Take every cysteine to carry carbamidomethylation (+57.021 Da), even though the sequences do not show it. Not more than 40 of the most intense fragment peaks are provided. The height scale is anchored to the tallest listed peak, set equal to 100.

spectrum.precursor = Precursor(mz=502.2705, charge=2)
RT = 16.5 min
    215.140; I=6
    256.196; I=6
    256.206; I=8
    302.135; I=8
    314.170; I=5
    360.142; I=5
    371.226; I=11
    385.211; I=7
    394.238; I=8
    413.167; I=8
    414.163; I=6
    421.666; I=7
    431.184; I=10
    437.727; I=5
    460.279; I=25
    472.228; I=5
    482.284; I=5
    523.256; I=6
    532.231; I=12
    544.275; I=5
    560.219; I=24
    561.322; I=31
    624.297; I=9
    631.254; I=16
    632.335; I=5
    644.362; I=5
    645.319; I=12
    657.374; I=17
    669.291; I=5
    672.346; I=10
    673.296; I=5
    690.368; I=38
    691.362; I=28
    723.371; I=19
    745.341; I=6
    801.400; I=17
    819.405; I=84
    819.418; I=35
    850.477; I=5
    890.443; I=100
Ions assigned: 890.443 is y(8), 819.405 is y(7), 690.368 is y(6), 561.322 is y(5), 460.279 is y(4), 801.400 is y(7)-H2O, 371.226 is y(3)-H2O, 302.135 is internal ETA, 314.170 is b(3)
Matches: {"IAEETAELK": "99%"}
Monoisotopic mass: 1002.5233 Da; Precursor mass error: +3.1 ppm; Matched intensity: 51%; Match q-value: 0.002; Taxon: Brucella abortus; Measured neutral mass: 1002.526 Da; Residues the ladder does not order: A6-K9

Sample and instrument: Sample origin: Brucella abortus. Sample details: material: cell lysate; extract: Strep-tag affinity pull-down of MpcA (MagStrep XT beads). Enzymatic digestion was performed using trypsin. The data come from timsTOF Pro.